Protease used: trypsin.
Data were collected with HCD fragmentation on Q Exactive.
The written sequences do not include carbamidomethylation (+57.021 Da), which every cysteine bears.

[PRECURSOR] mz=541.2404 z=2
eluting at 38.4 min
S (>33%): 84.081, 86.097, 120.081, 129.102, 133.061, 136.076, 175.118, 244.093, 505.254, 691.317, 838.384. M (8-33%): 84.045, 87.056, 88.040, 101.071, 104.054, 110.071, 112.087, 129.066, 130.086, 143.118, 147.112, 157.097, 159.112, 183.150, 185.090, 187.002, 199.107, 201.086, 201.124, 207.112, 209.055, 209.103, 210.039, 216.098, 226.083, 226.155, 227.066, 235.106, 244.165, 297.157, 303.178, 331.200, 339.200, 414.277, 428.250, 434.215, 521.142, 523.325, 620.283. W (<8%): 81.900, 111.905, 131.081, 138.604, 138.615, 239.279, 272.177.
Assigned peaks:
175.118	y1
303.178	y2
434.215	y3
505.254	y4
620.283	y5
691.317	y6
838.384	y7
244.093	b2
226.083	b2-H2O
227.066	b2-NH3
88.040	a1
216.098	a2
84.045	Imm-Q-NH3
101.071	Imm-Q
104.054	Imm-M
112.087	Imm-R-NH3
120.081	Imm-F
Putative peptide: DQFADAMQR (99%)
Formula: C44H68N14O16S
Explained intensity: 42%
Cleavages seen: 7 of 8
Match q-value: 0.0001
Neutral mass: 1080.466 Da